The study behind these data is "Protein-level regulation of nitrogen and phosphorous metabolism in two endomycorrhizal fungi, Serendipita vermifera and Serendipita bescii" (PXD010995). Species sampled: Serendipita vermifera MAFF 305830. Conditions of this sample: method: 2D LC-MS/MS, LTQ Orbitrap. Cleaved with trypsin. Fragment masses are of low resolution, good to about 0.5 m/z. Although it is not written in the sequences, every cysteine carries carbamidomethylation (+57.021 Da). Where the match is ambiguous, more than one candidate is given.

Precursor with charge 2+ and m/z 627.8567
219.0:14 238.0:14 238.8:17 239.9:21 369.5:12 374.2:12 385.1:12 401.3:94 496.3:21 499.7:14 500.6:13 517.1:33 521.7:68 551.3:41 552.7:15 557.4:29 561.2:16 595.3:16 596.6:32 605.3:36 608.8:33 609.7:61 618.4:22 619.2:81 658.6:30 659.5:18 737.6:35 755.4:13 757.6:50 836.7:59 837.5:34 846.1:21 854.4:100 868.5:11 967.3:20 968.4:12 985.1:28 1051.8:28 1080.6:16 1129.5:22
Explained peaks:
401.3,y3
557.4,y5
757.6,y7
755.4,b8
854.4,b9
1080.6,b11
619.2,precursor-H2O(2+)
Candidates:
- SIALIAEGVPER	99%
Elemental formula: C55H95N15O18
Monoisotopic mass: 1253.6980 Da
Precursor mass error: +0.7 ppm
Cleavages seen: 5 of 11
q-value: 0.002
Protein: ATP-citrate synthase (M408DRAFT_13686, A0A0C3BPI3)
Protein's organism: Serendipita vermifera
Neutral mass: 1253.699 Da
Order taken from the database: S1-I5, A6-E7, P10-E11